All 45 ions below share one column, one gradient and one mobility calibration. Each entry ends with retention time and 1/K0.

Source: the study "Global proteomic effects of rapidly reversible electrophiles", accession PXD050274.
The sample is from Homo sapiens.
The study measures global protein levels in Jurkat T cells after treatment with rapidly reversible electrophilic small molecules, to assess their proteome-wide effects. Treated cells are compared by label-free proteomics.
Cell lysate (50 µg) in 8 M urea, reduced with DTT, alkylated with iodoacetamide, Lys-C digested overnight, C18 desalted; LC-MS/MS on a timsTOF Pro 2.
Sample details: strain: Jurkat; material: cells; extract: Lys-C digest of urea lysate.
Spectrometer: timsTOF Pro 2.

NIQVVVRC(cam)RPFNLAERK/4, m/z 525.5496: 26.5 min, 1/K0 0.790
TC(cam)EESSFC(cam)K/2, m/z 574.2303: 17.0 min, 1/K0 0.878
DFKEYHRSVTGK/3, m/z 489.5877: 16.1 min, 1/K0 0.777
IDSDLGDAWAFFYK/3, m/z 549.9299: 47.7 min, 1/K0 0.858
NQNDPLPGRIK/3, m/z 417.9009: 20.8 min, 1/K0 0.748
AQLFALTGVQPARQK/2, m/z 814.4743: 31.1 min, 1/K0 1.136
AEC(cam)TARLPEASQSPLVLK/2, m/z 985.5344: 29.7 min, 1/K0 1.189
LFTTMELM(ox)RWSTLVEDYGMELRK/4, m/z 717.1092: 49.8 min, 1/K0 0.927
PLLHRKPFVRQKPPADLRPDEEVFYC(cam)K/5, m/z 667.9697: 25.1 min, 1/K0 0.976
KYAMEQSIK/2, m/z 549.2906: 18.5 min, 1/K0 0.892
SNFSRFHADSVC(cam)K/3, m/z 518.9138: 19.8 min, 1/K0 0.830
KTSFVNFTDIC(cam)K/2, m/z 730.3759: 30.7 min, 1/K0 1.012
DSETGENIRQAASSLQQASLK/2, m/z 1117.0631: 31.2 min, 1/K0 1.258
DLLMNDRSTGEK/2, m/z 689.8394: 22.1 min, 1/K0 0.968
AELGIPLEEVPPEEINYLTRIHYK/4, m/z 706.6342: 42.4 min, 1/K0 0.931
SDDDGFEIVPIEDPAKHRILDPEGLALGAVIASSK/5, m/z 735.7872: 44.7 min, 1/K0 0.994
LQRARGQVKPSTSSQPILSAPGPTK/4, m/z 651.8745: 20.1 min, 1/K0 0.939
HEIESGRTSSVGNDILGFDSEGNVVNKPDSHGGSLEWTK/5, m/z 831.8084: 31.7 min, 1/K0 1.040
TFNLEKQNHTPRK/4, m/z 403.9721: 15.4 min, 1/K0 0.712
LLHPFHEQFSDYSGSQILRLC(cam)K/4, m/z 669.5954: 33.6 min, 1/K0 0.982
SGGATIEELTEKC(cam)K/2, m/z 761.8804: 24.3 min, 1/K0 1.052
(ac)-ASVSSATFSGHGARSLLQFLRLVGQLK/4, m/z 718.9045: 49.2 min, 1/K0 0.963
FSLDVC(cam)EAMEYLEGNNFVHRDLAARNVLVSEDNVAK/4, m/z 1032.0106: 46.0 min, 1/K0 1.054
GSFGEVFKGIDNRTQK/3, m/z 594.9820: 28.1 min, 1/K0 0.881
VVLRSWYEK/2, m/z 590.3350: 26.0 min, 1/K0 0.951
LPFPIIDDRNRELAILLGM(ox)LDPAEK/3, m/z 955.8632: 56.8 min, 1/K0 1.175
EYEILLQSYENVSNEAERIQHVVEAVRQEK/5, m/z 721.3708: 48.2 min, 1/K0 0.925
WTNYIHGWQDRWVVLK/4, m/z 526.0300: 37.3 min, 1/K0 0.856
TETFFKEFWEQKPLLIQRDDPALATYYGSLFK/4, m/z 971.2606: 47.6 min, 1/K0 0.989
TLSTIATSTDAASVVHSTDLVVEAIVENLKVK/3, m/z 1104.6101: 55.8 min, 1/K0 1.241
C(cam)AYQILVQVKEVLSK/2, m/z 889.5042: 43.8 min, 1/K0 1.141
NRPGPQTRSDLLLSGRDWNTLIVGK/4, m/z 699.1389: 34.5 min, 1/K0 0.956
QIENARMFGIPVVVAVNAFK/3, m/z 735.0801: 45.8 min, 1/K0 1.039
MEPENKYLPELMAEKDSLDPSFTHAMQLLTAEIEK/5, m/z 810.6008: 49.3 min, 1/K0 1.010
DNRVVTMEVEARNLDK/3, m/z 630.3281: 27.7 min, 1/K0 0.870
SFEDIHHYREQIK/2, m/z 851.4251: 21.6 min, 1/K0 1.072
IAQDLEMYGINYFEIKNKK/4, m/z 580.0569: 36.4 min, 1/K0 0.825
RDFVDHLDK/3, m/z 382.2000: 19.8 min, 1/K0 0.705
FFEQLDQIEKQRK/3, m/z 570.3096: 29.1 min, 1/K0 0.840
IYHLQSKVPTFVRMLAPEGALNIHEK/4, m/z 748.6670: 36.0 min, 1/K0 1.008
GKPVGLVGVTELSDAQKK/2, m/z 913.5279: 26.5 min, 1/K0 1.220
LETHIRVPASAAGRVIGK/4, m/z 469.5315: 24.6 min, 1/K0 0.812
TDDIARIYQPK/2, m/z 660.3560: 25.0 min, 1/K0 0.993
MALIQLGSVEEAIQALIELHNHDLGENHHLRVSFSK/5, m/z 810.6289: 49.9 min, 1/K0 0.978
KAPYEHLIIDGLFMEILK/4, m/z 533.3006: 48.2 min, 1/K0 0.822